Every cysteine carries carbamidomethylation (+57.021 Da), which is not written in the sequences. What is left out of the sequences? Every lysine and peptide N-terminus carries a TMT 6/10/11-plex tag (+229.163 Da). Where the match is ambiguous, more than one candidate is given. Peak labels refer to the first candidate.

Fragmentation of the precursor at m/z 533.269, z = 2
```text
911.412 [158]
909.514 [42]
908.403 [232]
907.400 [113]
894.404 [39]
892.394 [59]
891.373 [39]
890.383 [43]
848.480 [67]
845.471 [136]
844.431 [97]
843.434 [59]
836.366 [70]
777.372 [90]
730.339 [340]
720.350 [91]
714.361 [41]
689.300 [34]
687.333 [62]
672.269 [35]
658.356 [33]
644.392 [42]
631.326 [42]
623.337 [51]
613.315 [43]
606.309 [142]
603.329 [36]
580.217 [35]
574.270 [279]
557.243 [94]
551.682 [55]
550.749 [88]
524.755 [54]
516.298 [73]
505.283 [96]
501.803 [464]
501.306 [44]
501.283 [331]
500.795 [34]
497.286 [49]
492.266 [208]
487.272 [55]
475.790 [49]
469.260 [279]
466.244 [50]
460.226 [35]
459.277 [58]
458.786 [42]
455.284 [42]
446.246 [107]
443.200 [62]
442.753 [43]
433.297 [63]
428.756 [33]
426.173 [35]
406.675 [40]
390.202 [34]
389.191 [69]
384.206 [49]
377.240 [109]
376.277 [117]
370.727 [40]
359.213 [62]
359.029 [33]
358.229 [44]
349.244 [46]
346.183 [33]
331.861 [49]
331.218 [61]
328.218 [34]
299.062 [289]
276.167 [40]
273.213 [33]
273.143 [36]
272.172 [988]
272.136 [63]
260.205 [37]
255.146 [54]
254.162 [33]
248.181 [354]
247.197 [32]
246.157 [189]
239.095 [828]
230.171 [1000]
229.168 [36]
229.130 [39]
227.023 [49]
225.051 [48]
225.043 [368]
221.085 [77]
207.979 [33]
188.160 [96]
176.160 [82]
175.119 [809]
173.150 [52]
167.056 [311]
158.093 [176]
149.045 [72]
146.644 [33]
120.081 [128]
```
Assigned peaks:
175.119  y1 +R
346.183  y3 +GN
460.226  y4 +N
574.270  y5 +N
689.300  y6 +D
377.240  b1 +F
492.266  b2 +D
606.309  b3 +N
720.350  b4 +N
777.372  b5 +G
158.093  y1-NH3
272.136  y2-NH3
443.200  y4-NH3
557.243  y5-NH3
672.269  y6-NH3
349.244  a1
524.755  parent-NH3++
120.081  imm. F
230.171  tag ion
Candidate sequences:
  FDNNGNR | 99%
Formula: C41[13C]4H69N14[15N]O15
Share of listed intensity explained: 28%
Cleavages seen: 6 of 6
From protein: Protein kinase C beta type (Prkcb, P68404)
Protein positions: 328-334
Protein's organism: Mus musculus
Order not fixed by the main ion series: none

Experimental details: The material is from Mus musculus. For digestion, trypsin was used. Instrument = Orbitrap Fusion Lumos.